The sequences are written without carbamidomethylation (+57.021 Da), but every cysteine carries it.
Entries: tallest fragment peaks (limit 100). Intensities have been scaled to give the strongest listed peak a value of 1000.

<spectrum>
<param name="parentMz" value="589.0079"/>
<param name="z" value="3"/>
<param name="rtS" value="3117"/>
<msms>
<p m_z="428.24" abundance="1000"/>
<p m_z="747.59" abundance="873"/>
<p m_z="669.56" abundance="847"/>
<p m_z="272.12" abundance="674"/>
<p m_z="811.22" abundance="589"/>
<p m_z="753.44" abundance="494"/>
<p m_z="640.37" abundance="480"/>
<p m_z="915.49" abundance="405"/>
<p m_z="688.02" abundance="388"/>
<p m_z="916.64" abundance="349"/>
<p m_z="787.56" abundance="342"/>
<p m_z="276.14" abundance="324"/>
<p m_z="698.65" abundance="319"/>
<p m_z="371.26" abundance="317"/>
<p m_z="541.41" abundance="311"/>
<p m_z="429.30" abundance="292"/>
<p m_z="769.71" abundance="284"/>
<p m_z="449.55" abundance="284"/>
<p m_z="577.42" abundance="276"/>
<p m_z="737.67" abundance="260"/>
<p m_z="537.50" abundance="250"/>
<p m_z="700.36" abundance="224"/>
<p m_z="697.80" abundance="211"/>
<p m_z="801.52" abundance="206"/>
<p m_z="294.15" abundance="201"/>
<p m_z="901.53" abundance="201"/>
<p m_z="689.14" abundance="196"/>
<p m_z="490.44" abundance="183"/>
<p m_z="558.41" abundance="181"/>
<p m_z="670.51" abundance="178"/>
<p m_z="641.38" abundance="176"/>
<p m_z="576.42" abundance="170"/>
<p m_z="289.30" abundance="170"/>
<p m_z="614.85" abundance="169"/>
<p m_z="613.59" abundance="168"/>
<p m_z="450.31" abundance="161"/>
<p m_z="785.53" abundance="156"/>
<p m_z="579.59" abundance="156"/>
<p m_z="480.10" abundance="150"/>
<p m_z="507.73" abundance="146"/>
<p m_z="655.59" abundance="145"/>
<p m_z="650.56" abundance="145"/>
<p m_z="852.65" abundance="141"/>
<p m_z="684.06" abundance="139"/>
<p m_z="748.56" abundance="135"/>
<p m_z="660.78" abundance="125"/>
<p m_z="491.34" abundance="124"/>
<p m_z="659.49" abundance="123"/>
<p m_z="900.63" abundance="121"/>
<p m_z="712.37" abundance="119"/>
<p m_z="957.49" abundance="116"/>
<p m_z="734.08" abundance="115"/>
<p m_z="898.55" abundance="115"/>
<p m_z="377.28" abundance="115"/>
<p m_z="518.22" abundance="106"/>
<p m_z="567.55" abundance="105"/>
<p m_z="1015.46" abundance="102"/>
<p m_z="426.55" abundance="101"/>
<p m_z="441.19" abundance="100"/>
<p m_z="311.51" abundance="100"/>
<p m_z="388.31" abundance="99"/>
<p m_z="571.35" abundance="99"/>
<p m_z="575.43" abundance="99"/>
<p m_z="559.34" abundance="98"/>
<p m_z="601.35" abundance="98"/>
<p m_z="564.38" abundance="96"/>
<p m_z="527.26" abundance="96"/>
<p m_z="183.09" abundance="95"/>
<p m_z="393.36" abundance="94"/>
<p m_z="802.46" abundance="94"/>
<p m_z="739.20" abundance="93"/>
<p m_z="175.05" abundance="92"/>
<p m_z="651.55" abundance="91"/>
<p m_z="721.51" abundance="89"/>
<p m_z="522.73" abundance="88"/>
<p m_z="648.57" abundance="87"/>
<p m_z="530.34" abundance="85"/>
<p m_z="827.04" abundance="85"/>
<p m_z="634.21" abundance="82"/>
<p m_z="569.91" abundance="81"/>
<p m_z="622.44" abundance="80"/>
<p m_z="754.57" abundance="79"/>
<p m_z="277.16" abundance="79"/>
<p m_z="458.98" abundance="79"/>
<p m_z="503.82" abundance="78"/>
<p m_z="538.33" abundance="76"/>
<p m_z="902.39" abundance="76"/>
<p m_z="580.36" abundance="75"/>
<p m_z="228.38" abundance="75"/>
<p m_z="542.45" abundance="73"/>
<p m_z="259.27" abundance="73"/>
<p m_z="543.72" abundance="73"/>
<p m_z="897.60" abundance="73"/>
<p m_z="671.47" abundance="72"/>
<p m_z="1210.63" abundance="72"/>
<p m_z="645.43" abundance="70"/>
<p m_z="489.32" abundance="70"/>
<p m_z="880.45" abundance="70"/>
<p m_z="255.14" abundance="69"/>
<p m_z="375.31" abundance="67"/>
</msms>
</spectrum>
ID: KVPLVLAQMDELGVPR
P(correct): 0.99
Modified residues: none | Elemental formula: C79H137N21O22S | Bonds covered: 11 of 15 | Species: Trypanosoma brucei | Measured neutral mass: 1764.002 Da | Order not fixed by the main ion series: K1-V2, P3-V5, D10-E11
Assigned peaks: 175.05 = y1, 272.12 = y2, 371.26 = y3, 428.24 = y4, 541.41 = y5, 785.53 = y7, 393.36 = y7^2, 458.98 = y8^2, 522.73 = y9^2, 558.41 = y10^2, 614.85 = y11^2, 769.71 = y14^2, 228.38 = b2, 537.50 = b5, 650.56 = b6, 721.51 = b7, 669.56 = b12^2, 747.59 = b14^2, 255.14 = y2-NH3, 1210.63 = y11-H2O, 429.30 = y4+i, 538.33 = b5+i, 542.45 = y5+i

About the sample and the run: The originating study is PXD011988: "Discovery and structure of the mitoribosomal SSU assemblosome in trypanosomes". The sample material stems from Trypanosoma brucei brucei TREU927. Affinity-purified small subunit assembly intermediate of the Trypanosoma brucei mitochondrial ribosome was analysed by LC-MS/MS to inventory mitoribosomal proteins and maturation factors. The inventory supported a cryo-EM structure. No comparison groups are designed. Sample details: strain: TREU927; material: affinity-purified mitoribosomal small subunit assembly intermediate. Digestion enzyme: trypsin. The instrument was LTQ Orbitrap Elite. Low-resolution MS/MS; allow 0.5 m/z on fragment masses.